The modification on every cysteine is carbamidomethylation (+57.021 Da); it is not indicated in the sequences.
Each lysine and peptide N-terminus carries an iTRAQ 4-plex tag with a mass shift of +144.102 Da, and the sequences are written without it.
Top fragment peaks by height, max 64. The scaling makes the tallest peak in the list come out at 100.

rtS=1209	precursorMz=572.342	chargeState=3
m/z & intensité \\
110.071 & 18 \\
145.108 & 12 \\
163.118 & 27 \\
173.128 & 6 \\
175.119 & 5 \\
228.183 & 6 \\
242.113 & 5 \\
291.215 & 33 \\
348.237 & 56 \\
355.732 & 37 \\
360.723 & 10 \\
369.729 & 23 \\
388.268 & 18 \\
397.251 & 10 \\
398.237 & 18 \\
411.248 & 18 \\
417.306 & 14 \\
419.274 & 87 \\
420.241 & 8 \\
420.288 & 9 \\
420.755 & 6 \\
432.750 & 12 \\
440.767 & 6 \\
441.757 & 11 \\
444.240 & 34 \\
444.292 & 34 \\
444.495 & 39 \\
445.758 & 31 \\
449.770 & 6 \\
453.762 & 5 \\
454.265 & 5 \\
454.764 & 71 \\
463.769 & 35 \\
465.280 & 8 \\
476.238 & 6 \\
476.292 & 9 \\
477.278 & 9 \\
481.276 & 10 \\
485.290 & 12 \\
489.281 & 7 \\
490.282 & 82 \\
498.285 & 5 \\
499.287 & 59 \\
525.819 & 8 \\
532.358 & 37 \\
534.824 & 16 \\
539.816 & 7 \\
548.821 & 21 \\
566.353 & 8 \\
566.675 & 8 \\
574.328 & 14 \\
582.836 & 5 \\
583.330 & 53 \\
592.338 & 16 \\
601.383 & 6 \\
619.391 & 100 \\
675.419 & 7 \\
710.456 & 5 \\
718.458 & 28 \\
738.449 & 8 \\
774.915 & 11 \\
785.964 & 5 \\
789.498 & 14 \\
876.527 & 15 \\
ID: KPSHTSAVSIAGK (secure)
Calculated monoisotopic mass: 1714.0103 Da | Intensity explained: 63% | Bonds covered: 10 of 12 | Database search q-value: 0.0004 | Organism: Homo sapiens | Neutral mass: 1714.004 Da | Residues whose order the peaks leave open: P2-H4
Peak identities: y1 291.215, y2 348.237, y3 419.274, y4 532.358, y5 619.391, y6 718.458, y7 789.498, y8 876.527, b1 417.306, b4 738.449, b4(2+) 369.729, b6(2+) 463.769, b7(2+) 499.287, b8(2+) 548.821, b9(2+) 592.338, b4-18(2+) 360.723, b5-18(2+) 411.248, b6-18(2+) 454.764, b7-18(2+) 490.282, b8-18(2+) 539.816, b9-18(2+) 583.330, a4 710.456, immonium H 110.071, cleaved tag 145.108

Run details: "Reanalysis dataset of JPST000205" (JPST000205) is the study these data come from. The sample was obtained from Homo sapiens. The sample: strain: HCT116; material: cells; health: colorectal cancer; itraq mix: metastatic clone (116, 117) vs non-metastatic parent clone (114, 115). The protein sample was treated with trypsin for digestion. Instrument used: LTQ Orbitrap Velos.